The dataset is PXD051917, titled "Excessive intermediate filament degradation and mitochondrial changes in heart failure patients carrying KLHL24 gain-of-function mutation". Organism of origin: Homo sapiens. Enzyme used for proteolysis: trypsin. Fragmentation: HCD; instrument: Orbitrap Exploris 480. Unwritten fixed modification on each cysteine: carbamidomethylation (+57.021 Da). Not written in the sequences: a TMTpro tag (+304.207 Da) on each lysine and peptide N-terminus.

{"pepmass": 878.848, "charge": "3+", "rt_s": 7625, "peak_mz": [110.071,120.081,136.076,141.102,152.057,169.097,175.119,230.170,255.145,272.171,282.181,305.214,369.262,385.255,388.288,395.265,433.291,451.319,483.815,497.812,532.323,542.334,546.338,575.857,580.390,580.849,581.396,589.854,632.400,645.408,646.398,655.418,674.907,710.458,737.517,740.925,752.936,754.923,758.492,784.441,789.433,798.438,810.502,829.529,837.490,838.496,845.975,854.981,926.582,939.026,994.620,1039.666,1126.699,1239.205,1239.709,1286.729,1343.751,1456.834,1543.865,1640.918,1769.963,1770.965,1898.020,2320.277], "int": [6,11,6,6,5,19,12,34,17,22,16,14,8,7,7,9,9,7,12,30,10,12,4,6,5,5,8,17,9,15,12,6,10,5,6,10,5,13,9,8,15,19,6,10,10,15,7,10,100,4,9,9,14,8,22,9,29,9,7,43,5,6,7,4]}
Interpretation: KQEPSLGCSIPAILFLPR
How sure: 99%
Other contenders: none
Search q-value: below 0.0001; Protein match: C-C motif chemokine 21 (CCL21, O00585); Observed mass: 2633.522 Da; Residues the ladder does not order: none
Peak labels:
- 120.081: immonium F
- 141.102: internal-PA-CO
- 169.097: internal-PA
- 175.119: y1
- 255.145: y2-NH3
- 272.171: y2
- 282.181: internal-IPA
- 305.214: intact tag
- 369.262: b1++
- 385.255: y3
- 395.265: internal-IPAI
- 433.291: b2++
- 497.812: b3++
- 532.323: y4
- 542.334: internal-PAILF
- 546.338: b4++
- 580.849: b5-H2O++
- 589.854: b5++
- 645.408: y5
- 646.398: b6++
- 655.418: internal-PAILFL
- 674.907: b7++
- 737.517: b1
- 754.923: b8++
- 758.492: y6
- 789.433: b9-H2O++
- 798.438: b9++
- 829.529: y7
- 845.975: b10-H2O++
- 854.981: b10++
- 926.582: y8
- 939.026: b12++
- 994.620: b3
- 1039.666: y9
- 1126.699: y10
- 1286.729: y11
- 1343.751: y12
- 1456.834: y13
- 1543.865: y14
- 1640.918: y15
- 1769.963: y16
- 1770.965: y16 M+1
- 1898.020: y17